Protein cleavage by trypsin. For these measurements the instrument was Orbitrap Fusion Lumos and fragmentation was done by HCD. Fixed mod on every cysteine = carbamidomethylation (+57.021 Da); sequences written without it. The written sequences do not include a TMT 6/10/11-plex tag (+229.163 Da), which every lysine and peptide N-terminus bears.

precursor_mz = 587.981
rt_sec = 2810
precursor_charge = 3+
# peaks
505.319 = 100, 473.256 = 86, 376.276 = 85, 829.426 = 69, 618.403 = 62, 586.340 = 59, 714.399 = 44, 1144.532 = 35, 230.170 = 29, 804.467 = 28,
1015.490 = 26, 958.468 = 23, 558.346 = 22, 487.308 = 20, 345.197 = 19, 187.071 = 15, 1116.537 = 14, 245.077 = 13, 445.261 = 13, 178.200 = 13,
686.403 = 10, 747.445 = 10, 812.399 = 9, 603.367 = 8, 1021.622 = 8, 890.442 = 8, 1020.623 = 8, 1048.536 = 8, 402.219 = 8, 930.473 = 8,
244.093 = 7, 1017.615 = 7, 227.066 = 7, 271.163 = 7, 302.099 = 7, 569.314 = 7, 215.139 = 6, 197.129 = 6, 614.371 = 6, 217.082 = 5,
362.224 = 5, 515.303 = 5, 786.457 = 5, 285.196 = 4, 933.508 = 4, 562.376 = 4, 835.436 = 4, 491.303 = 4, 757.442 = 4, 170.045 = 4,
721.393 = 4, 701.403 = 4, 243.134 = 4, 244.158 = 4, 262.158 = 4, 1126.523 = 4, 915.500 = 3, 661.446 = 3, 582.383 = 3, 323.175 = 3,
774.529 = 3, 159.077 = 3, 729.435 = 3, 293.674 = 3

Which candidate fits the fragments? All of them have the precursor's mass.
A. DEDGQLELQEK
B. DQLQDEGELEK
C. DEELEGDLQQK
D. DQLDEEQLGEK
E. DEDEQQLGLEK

B: DQLQDEGELEK.

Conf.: very high
Fragment annotation:
* 376.276 = y1
* 505.319 = y2
* 618.403 = y3
* 747.445 = y4
* 804.467 = y5
* 933.508 = y6
* 1048.536 = y7
* 345.197 = b1
* 473.256 = b2
* 586.340 = b3
* 714.399 = b4
* 829.426 = b5
* 958.468 = b6
* 1015.490 = b7
* 1144.532 = b8
* 487.308 = y2-H2O
* 244.158 = y2-H2O 2+
* 729.435 = y4-H2O
* 786.457 = y5-H2O
* 915.500 = y6-H2O
* 569.314 = b3-NH3
* 812.399 = b5-NH3
* 1126.523 = b8-H2O
* 445.261 = a2
* 558.346 = a3
* 686.403 = a4
* 930.473 = a6
* 1116.537 = a8
* 159.077 = int EG-CO
* 187.071 = int EG
* 215.139 = int EL-CO
* 217.082 = int DE-CO
* 227.066 = int DE-H2O
* 243.134 = int EL
* 244.093 = int QD
* 245.077 = int DE
* 302.099 = int DEG
* 230.170 = whole tag
Probably co-isolated: GDLVSVK, charge 2, m/z 588.37; its peaks: b2 402.219, b3 515.303, y3 562.376, b4 614.371, y4 661.446, b5 701.403, y5 774.529